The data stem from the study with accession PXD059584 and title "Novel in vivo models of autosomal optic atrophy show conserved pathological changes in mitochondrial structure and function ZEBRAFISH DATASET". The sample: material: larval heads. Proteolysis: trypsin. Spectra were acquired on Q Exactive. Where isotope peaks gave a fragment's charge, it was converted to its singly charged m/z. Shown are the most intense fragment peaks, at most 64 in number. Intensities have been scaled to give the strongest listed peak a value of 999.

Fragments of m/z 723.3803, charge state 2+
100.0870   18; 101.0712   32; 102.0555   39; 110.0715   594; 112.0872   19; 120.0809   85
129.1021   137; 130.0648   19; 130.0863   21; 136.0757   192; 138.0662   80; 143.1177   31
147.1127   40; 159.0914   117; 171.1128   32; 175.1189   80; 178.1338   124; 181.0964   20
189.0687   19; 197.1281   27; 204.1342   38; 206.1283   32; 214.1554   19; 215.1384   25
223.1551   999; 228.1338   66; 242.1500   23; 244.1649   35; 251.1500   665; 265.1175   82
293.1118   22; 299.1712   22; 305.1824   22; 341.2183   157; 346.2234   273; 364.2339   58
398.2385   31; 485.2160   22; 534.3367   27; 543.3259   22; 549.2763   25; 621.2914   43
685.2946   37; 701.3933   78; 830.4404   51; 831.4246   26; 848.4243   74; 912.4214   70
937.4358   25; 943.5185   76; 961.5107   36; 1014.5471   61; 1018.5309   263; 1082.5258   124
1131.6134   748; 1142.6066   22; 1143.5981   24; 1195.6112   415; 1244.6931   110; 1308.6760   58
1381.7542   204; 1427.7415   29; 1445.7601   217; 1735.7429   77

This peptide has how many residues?
Number of residues: 12.

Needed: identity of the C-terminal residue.
Arginine (R).

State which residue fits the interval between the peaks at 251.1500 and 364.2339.
Gap 113.0839: leucine or isoleucine (L/I), residue mass 113.0841.

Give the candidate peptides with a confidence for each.
HILGLNIAEYM(ox)R
How sure: very high

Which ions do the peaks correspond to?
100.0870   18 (none); 101.0712   32 (none); 102.0555   39 (immonium E); 110.0715   594 (immonium H); 112.0872   19 (immonium R-NH3); 120.0809   85 (none)
129.1021   137 (none); 130.0648   19 (none); 130.0863   21 (none); 136.0757   192 (immonium Y); 138.0662   80 (none); 143.1177   31 (int LG-CO)
147.1127   40 (none); 159.0914   117 (none); 171.1128   32 (int LG); 175.1189   80 (y1); 178.1338   124 (none); 181.0964   20 (none)
189.0687   19 (none); 197.1281   27 (none); 204.1342   38 (none); 206.1283   32 (none); 214.1554   19 (none); 215.1384   25 (none)
223.1551   999 (a2); 228.1338   66 (int LN); 242.1500   23 (none); 244.1649   35 (none); 251.1500   665 (b2); 265.1175   82 (int EY-CO)
293.1118   22 (int EY); 299.1712   22 (int NIA); 305.1824   22 (none); 341.2183   157 (int LNI); 346.2234   273 (b3-H2O); 364.2339   58 (b3)
398.2385   31 (int LGLN); 485.2160   22 (y3); 534.3367   27 (b5); 543.3259   22 (none); 549.2763   25 (none); 621.2914   43 (none)
685.2946   37 (y5); 701.3933   78 (none); 830.4404   51 (none); 831.4246   26 (none); 848.4243   74 (y7-CH4SO); 912.4214   70 (y7)
937.4358   25 (none); 943.5185   76 (none); 961.5107   36 (y8-CH4SO); 1014.5471   61 (none); 1018.5309   263 (y9-CH4SO); 1082.5258   124 (y9)
1131.6134   748 (y10-CH4SO); 1142.6066   22 (none); 1143.5981   24 (none); 1195.6112   415 (y10); 1244.6931   110 (y11-CH4SO); 1308.6760   58 (none)
1381.7542   204 (none); 1427.7415   29 (none); 1445.7601   217 (prec); 1735.7429   77 (none)

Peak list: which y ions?
y1, y3, y5, y7, y9 and y10.

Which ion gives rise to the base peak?
m/z 223.1551 = a2; the first 2 residues (HI), charge 1+, minus CO.

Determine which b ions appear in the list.
b2, b3 and b5.

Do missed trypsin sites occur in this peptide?
Missed cleavages: none.